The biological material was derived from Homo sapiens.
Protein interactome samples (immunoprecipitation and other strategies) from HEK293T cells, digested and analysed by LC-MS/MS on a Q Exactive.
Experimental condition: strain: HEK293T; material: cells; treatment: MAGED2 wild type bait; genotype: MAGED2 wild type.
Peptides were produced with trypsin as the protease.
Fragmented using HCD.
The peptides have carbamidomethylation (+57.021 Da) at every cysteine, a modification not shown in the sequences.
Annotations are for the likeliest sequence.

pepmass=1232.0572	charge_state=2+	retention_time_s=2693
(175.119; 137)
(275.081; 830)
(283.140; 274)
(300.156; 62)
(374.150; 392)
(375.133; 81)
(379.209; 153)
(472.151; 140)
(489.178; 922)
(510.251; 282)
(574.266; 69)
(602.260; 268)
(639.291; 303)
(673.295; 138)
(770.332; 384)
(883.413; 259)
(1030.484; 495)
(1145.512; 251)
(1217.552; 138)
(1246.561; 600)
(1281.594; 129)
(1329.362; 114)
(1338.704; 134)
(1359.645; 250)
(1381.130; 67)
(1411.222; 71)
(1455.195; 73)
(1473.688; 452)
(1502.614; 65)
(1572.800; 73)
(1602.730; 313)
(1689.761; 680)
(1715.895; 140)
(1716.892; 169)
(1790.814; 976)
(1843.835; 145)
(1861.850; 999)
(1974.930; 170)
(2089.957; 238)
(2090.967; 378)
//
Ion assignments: 175.119 [y1 +R]; 379.209 [y3 +GF]; 510.251 [y4 +M]; 639.291 [y5 +E]; 770.332 [y6 +M]; 883.413 [y7 +L]; 1030.484 [y8 +F]; 1145.512 [y9 +D]; 1246.561 [y10 +T]; 1359.645 [y11 +L]; 1473.688 [y12 +N]; 1602.730 [y13 +E]; 1689.761 [y14 +S]; 1790.814 [y15 +T]; 1861.850 [y16 +A]; 1974.930 [y17 +I]; 2089.957 [y18 +D]; 275.081 [b2 +NC]; 374.150 [b3 +V]; 489.178 [b4 +D]; 602.260 [b5 +I]; 673.295 [b6 +A]; 1217.552 [b11]; 1843.835 [y16-18]; 472.151 [b4-17]; 574.266 [a5]; 300.156 [internal-DIA]; 375.133 [internal-CVD]; 2090.967 [y18 13C]
Shortlist:
- NCVDIATSENLTDFLMEMGFR: 99%
Mods: only the fixed ones
Error: +3.3 ppm
Intensity explained: 89%
Backbone bonds with an ion: 18 of 20
Observed mass: 2462.100 Da